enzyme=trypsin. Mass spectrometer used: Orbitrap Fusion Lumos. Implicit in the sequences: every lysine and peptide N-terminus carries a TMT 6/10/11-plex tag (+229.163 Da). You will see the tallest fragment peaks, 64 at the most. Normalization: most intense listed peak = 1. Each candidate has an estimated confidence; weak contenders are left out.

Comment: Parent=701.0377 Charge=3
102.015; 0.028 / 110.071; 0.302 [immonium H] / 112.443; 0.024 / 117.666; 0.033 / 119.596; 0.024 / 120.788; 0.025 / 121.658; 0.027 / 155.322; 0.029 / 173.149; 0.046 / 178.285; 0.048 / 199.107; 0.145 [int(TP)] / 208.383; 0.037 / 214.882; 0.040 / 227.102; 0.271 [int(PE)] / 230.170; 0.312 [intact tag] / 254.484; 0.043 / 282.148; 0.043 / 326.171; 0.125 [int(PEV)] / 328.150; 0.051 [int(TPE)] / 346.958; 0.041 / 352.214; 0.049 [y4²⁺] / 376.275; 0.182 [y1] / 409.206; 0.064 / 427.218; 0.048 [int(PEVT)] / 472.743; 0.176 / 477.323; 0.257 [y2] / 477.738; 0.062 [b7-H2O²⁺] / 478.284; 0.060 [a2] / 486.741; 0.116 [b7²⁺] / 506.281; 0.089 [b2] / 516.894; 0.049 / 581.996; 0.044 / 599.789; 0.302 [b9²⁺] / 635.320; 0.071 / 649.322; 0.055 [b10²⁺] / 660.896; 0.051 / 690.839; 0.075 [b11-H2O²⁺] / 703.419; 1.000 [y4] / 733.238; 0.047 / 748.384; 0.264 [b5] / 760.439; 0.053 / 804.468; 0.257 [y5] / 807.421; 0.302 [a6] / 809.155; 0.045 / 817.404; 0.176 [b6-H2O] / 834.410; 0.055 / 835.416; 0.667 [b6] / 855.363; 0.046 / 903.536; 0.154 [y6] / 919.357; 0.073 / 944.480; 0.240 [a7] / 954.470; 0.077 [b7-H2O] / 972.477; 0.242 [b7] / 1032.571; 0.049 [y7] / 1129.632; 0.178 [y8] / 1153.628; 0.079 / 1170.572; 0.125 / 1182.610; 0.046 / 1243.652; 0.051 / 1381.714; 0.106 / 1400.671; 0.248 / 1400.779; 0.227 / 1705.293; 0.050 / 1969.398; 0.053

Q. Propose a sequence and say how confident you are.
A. FEANGSHPEVTPETK (almost certain)

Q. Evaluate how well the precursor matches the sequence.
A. Calculated m/z: 701.0371; error: +0.9 ppm.

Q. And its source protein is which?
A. Ankyrin 3 (ANK3, A0A8P0SHN4), residues 4250 to 4264 (other genes whose proteins hold it: 12).